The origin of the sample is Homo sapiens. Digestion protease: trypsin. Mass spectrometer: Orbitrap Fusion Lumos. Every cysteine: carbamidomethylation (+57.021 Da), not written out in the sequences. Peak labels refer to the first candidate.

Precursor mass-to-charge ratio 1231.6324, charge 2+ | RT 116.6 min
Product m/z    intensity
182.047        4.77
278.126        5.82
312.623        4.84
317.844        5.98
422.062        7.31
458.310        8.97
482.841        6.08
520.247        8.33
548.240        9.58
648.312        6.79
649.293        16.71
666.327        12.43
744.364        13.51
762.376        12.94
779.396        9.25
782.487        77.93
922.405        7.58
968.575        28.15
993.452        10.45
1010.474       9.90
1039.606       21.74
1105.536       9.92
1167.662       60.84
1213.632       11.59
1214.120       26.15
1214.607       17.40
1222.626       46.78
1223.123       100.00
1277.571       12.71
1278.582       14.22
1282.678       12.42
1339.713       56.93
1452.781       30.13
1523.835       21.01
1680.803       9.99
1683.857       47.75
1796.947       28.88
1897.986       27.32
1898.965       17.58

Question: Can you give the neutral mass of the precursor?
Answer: Neutral mass: 2461.250 Da; formula: (m/z − 1.00728) × 2.

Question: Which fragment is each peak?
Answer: 458.310 [y4], 782.487 [y7], 968.575 [y8], 1039.606 [y9], 1167.662 [y11], 1282.678 [y12], 1339.713 [y13], 1452.781 [y14], 1523.835 [y15], 1683.857 [y16], 1796.947 [y17], 1897.986 [y18], 666.327 [b6], 779.396 [b7], 1010.474 [b9], 648.312 [b12^2], 1680.803 [b16], 548.240 [b5-NH3], 649.293 [b6-NH3], 762.376 [b7-NH3], 922.405 [b8-NH3], 993.452 [b9-NH3], 1105.536 [b10-H2O], 1277.571 [b12-H2O], 1278.582 [b12-NH3], 1222.626 [p-H2O^2], 1223.123 [p-NH3^2]

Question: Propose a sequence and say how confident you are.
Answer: QIEGHTICALGDGAAWPVQGLIR
P(correct): 0.99

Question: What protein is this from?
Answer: NADH dehydrogenase [ubiquinone] flavoprotein 1, mitochondrial (NDUFV1, P49821), residues 418 to 440.

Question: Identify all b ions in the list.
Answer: b6, b7, b9, b12 and b16.

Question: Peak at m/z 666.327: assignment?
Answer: The signal at m/z 666.327 corresponds to b6, namely the first 6 residues (QIEGHT), charge 1+.